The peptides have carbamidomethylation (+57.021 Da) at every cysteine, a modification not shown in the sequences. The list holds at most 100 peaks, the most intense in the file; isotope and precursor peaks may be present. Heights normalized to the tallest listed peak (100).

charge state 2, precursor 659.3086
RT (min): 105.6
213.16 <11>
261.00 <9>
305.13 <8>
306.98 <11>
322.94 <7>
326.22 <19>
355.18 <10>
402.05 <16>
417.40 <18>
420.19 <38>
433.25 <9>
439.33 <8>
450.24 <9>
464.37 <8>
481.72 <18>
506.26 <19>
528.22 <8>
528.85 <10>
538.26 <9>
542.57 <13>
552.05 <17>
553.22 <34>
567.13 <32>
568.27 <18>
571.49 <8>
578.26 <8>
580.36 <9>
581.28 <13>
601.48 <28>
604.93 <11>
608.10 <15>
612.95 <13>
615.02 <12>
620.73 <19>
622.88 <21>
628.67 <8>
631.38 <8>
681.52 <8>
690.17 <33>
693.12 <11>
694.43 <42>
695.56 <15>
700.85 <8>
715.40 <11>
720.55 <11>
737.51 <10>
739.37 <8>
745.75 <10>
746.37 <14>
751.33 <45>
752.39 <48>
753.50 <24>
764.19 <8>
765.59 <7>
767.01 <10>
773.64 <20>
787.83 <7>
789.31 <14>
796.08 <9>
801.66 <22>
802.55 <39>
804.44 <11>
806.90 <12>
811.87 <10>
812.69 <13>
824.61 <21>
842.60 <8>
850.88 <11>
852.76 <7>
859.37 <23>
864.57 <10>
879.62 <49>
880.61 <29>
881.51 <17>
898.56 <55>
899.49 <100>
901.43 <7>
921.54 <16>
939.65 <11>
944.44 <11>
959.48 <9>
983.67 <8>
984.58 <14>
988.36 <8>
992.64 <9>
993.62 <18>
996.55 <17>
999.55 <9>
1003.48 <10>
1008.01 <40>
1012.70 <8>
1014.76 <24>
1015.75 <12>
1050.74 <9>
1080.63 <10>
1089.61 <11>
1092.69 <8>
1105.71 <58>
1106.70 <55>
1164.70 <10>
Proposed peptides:
#1 (+27.99)-DYIFGNYIER: fair, 75%
#2 anything else: speculative, 25%
What each peak is: 417.40 y3, 580.36 y4, 694.43 y5, 751.33 y6, 898.56 y7, 306.98 b2, 420.19 b3, 567.13 b4, 901.43 b7, 996.55 b8-H2O, 695.56 y5 isotope

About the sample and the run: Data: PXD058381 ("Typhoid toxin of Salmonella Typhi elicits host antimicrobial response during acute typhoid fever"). Sample origin: Homo sapiens. Digested with trypsin. The instrument was LTQ Orbitrap Elite, and the fragmentation method was CID. The fragment scans are low resolution (about ±0.5 m/z).